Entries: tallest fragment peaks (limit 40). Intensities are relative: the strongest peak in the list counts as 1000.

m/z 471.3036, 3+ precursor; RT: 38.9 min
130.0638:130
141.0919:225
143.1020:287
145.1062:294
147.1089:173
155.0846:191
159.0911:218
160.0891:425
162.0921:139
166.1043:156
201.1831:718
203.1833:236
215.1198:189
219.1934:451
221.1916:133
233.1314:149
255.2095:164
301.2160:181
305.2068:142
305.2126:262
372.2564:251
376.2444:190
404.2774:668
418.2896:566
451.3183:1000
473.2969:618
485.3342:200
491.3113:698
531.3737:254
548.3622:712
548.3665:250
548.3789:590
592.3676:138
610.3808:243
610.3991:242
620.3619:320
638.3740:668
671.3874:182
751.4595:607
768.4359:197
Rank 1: (itraq8)-VSFLLPK(itraq8), probability 0.99
Chemical formula: C54[13C]14H114N14[15N]2O15
Mass error: -12.0 ppm
Backbone bonds with an ion: 6 of 6
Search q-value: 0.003
Source protein: Leucine-rich repeat and WD repeat-containing protein 1 (LRWD1, Q8BUI3)
Species: Mus musculus
Neutral mass: 1410.889 Da
Annotated peaks:
- cleaved tag, 305.2126
- b1, 404.2774
- y1, 451.3183
- b2-H2O, 473.2969
- b2, 491.3113
- y2, 548.3665
- a3, 610.3808
- b3-H2O, 620.3619
- b3, 638.3740
- b4, 751.4595

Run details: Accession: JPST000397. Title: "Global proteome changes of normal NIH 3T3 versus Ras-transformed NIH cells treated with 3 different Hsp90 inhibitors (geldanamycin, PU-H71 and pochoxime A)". Sample source (organism): Mus musculus. Recorded for this sample: material: cultured fibroblast cells; time: 24 h treatment; medium: DMEM with 10% fetal bovine serum; mixed in run: normal NIH-3T3 and Ras-transformed NIH-3T3 cells treated with vehicle (DMSO), geldanamycin, PU-H71 or pochoxime A. The proteins underwent trypsin digestion. Measured on TripleTOF 5600.